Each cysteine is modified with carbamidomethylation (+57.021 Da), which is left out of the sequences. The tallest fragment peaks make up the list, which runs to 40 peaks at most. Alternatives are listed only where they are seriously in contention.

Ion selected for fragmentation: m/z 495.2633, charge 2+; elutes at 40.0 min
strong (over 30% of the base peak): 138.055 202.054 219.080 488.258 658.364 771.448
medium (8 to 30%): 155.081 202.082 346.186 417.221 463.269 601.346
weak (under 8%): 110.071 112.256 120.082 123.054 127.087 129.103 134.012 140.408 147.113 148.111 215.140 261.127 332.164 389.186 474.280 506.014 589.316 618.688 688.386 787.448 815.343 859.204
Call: AM[Oxidation]IGIAAGGGR - confident, 99%
Bond coverage: 6 of 10
Measured neutral mass: 988.512 Da
Order not shown by the fragments: A1-M2, G8-R11
Fragment annotation: y4 at 346.186 | y5 at 417.221 | y6 at 488.258 | y7 at 601.346 | y8 at 658.364 | y9 at 771.448 | b2 at 219.080 | b3 at 332.164 | b4 at 389.186 | b2-CH4SO at 155.081 | internal-M[Oxidation]I at 261.127

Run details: Species listed for the study: Ramazzottius varieornatus and Hypsibius exemplaris. Experimental condition: material: storage cells; treatment: starved 48 h. Proteolytic enzyme: trypsin. The peptide ions were fragmented by HCD; the mass spectrometer was Orbitrap Exploris 480.